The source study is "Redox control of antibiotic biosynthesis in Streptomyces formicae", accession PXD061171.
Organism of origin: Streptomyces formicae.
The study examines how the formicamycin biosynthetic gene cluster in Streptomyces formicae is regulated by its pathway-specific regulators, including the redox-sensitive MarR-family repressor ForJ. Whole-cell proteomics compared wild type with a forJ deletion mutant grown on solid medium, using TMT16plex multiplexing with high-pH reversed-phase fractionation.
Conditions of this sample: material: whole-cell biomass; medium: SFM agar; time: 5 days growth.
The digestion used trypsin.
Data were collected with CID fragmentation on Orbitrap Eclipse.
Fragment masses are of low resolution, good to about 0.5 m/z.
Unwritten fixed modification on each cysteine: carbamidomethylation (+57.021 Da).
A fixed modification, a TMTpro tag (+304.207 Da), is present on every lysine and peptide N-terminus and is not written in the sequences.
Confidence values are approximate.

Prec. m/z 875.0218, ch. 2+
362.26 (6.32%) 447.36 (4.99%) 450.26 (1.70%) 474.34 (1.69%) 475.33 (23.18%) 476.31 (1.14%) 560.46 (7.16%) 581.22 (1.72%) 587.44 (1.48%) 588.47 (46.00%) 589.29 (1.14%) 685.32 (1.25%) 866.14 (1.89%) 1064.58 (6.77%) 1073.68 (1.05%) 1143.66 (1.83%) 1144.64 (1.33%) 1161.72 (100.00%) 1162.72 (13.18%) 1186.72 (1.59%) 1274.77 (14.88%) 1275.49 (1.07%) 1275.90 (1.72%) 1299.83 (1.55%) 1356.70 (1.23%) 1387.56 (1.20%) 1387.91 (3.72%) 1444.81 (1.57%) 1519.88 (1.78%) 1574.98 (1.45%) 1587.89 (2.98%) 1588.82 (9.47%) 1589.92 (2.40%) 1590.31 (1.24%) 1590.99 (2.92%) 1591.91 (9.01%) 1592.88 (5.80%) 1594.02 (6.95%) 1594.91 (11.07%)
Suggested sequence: GLLPPGFSLIGFAR - 0.99
Mods: only the fixed ones
Theoretical neutral mass: 1748.0310 Da
Error: -1.1 ppm
Backbone bonds with an ion: 8 of 13
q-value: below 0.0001
Taxon: Streptomyces formicae
Neutral mass: 1748.029 Da
Residues the ladder does not order: P5-S8, G11-A13
Assigned peaks:
362.26  b1
447.36  a2
450.26  y4
475.33  b2
476.31  b2 isotope
560.46  a3
588.47  b3
589.29  b3 isotope
1064.58  y10
1073.68  b8
1143.66  y11-H2O
1161.72  y11
1162.72  y11 isotope
1186.72  b9
1274.77  y12
1299.83  b10
1387.91  y13
1574.98  b13